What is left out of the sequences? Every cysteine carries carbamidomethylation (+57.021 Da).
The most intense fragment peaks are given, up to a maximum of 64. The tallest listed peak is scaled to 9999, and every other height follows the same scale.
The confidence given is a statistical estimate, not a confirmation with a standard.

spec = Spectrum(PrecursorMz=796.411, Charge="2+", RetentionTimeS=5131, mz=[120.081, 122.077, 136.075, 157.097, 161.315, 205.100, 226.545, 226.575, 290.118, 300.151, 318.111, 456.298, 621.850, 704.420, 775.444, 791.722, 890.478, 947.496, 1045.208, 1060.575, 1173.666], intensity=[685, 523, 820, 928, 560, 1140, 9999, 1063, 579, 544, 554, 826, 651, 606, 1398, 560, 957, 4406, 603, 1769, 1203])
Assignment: TMGELLGDAFTPAIR
Chance of being right: 0.99
Mods: none | Chemical formula: C70H114N18O22S | Share of listed intensity explained: 46% | Bonds covered: 8 of 14 | Protein: nitric oxide dioxygenase (FOMPIDRAFT_1133164, S8DUY9) | Residues: 106-120 | Measured neutral mass: 1590.807 Da | Order not fixed by the main ion series: T1-G3, F10-T11, P12-R15
Fragment matches: 947.496: y_9; 1060.575: y_10; 775.444: y_7; 1173.666: y_11; 205.100: a_2; 890.478: y_8; 456.298: y_4; 120.081: imm(F); 704.420: y_6; 290.118: b_3; 318.111: internal-MGE

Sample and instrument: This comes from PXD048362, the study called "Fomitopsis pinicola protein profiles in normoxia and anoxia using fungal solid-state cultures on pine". Biological source: Fomitopsis pinicola. Digestion enzyme: trypsin. The mass spectrometer used for acquisition was Orbitrap Exploris 480.